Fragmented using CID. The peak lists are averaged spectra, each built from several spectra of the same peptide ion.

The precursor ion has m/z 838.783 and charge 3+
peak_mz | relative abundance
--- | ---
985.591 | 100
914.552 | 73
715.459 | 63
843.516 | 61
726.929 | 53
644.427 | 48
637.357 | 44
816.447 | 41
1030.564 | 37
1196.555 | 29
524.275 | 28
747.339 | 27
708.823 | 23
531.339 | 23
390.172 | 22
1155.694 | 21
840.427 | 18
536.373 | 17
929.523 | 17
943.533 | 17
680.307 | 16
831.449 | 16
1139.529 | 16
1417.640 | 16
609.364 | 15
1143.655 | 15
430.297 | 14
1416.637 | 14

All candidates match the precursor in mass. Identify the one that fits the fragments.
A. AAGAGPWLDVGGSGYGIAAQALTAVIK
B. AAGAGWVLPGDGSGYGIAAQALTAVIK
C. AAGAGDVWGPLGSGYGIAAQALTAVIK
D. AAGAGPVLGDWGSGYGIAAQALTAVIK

AAGAGPVLGDWGSGYGIAAQALTAVIK (D). Matching the b and y ions to the spectrum gives 11 for A, 11 for B, 11 for C and 13 for D.

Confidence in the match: high
Peak labels:
ion	m/z
y(10)	985.591
y(9)	914.552
y(7)	715.459
y(8)	843.516
y(6)	644.427
b(8)	637.357
b(14)	1196.555
b(7)	524.275
y(5)	531.339
y(12)	1155.694
b(13)	1139.529
b(16) isotope	1417.640
a(8)	609.364
y(4)	430.297
b(16)	1416.637